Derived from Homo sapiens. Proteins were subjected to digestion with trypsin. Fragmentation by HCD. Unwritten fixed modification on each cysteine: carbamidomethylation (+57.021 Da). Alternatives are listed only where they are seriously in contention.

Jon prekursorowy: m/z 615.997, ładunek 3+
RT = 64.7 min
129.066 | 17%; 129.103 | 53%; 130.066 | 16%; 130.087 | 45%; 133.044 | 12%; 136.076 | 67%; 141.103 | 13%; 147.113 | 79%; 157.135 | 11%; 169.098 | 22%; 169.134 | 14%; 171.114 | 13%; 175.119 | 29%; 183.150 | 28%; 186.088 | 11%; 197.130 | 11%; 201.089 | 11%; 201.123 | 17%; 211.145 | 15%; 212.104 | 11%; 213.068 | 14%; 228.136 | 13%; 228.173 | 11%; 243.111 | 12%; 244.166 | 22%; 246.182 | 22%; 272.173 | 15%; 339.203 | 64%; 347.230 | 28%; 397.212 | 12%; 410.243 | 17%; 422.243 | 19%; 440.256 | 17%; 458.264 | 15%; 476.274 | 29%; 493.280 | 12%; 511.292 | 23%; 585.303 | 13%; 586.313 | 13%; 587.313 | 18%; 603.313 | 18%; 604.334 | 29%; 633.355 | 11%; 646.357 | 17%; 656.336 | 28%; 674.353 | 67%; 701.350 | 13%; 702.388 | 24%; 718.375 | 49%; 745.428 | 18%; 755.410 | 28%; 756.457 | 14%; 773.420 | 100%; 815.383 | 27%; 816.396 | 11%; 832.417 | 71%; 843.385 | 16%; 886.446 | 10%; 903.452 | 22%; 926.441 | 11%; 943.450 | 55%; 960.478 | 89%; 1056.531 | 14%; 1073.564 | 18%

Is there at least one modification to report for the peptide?
No.

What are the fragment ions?
129.066 int GA
129.103 y(1)-H2O
130.087 y(1)-NH3
136.076 Imm-Y
141.103 a(2)
147.113 y(1)
169.098 b(2)
171.114 int LG
183.150 int PI-CO
186.088 int AN
201.123 int TV
211.145 int PI
228.173 y(2)-H2O
243.111 int NQ
246.182 y(2)
339.203 int PIQ
347.230 y(3)
410.243 b(4)
458.264 y(4)-H2O
476.274 y(4)
493.280 b(5)-H2O
511.292 b(5)
603.313 int PIQTY
604.334 y(5)
646.357 a(6)
656.336 b(6)-H2O
674.353 b(6)
701.350 y(6)-NH3
702.388 int PIQTYV
718.375 y(6)
745.428 a(7)
755.410 b(7)-H2O
773.420 b(7)
832.417 y(7)
903.452 y(8)
943.450 y(9)-NH3
960.478 y(9)
1056.531 y(10)-NH3
1073.564 y(10)

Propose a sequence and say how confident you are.
APIQTYVLGANNQETVK
Posterior probability: 99%

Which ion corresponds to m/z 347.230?
The ion at m/z 347.230 is y(3), corresponding to the last 3 residues (TVK), charge 1+.

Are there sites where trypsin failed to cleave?
None present.